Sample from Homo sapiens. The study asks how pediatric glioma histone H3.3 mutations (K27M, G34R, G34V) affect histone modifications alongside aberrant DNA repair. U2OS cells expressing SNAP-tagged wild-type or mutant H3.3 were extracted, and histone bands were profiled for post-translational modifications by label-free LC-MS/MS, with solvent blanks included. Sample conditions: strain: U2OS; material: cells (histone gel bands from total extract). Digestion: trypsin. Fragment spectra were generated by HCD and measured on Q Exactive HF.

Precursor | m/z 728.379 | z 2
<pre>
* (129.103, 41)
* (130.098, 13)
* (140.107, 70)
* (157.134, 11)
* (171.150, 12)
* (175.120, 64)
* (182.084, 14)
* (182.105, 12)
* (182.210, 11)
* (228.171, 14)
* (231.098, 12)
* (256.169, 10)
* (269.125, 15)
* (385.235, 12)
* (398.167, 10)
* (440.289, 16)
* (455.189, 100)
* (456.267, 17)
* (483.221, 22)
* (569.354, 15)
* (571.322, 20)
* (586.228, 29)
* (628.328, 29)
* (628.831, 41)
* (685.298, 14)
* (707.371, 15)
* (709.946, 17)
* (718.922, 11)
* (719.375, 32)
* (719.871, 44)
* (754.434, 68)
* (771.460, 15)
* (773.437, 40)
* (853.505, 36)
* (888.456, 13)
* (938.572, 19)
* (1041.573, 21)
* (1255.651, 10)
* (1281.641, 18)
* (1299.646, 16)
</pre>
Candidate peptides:
1. [Gln->pyro-Glu]-QASQGMVGQLAARR: 0.90
Mods: cyclisation to pyroglutamate on the N-terminus
Chemical formula: C59H102N22O19S
Theoretical neutral mass: 1454.7412 Da
Share of listed intensity explained: 54%
Cleavages seen: 5 of 13
Precursor neutral mass: 1454.743 Da
Stretches of unproven order: Q1-Q4, G8-R13
Fragment ions:
mz,ion
455.189,b5
754.434,y7-NH3
175.120,y1
719.871,prec-NH3²⁺
628.831,y12-NH3²⁺
853.505,y8-NH3
719.375,prec-H2O²⁺
586.228,b6
1041.573,y10-NH3
1281.641,b13
456.267,y4-NH3
569.354,y5-NH3
771.460,y7
685.298,b7
385.235,y3-NH3
398.167,b4